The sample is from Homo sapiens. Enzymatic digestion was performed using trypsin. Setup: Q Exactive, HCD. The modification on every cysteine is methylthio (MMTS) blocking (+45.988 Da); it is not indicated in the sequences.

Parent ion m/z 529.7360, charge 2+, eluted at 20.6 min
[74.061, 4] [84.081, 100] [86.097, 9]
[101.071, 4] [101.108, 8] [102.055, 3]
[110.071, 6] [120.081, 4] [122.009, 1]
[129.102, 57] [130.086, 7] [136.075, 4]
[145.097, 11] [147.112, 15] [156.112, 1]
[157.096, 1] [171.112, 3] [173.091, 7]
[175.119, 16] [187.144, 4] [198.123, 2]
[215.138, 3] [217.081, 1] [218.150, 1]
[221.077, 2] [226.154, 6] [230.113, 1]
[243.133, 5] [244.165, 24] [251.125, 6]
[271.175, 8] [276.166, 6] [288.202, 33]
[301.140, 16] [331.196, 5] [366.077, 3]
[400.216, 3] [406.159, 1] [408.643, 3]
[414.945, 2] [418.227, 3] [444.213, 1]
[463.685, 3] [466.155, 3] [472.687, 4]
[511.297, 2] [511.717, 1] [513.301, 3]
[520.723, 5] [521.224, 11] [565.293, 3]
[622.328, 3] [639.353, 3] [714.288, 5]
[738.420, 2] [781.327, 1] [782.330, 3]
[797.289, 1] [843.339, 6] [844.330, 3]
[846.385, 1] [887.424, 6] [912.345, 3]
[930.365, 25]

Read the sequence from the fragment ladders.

Neutral precursor mass: 1057.457 Da, from m/z 529.7360 at charge 2+.

The y series goes from the C-terminus, and its starting value is water plus a proton (19.018):
y1 147.112: +128.094 = K
y2 244.165: +97.053 = P
y3 331.196: +87.031 = S
y4 418.227: +87.031 = S
y5 565.293: +147.066 = F
y6 714.288: +148.995 = C(+45.99)
y7 843.339: +129.051 = E
y8 930.365: +87.026 = S
Gap between the last y ion and the whole peptide (MH+): 128.10 = K

The assignment is KSECFSSPK, and calculation gives its mass as 1057.457 Da.

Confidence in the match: very strong, 99%
Matched peaks: 147.112 -> y1 | 244.165 -> y2 | 331.196 -> y3 | 418.227 -> y4 | 565.293 -> y5 | 714.288 -> y6 | 843.339 -> y7 | 930.365 -> y8 | 912.345 -> b8 | 129.102 -> y1-H2O | 130.086 -> y1-NH3 | 226.154 -> y2-H2O | 400.216 -> y4-H2O | 198.123 -> b2-H2O | 797.289 -> b7-H2O | 101.108 -> a1 | 520.723 -> precursor-H2O^2+ | 521.224 -> precursor-NH3^2+ | 366.077 -> internal SEC | 84.081 -> imm(K-NH3) | 102.055 -> imm(E) | 120.081 -> imm(F)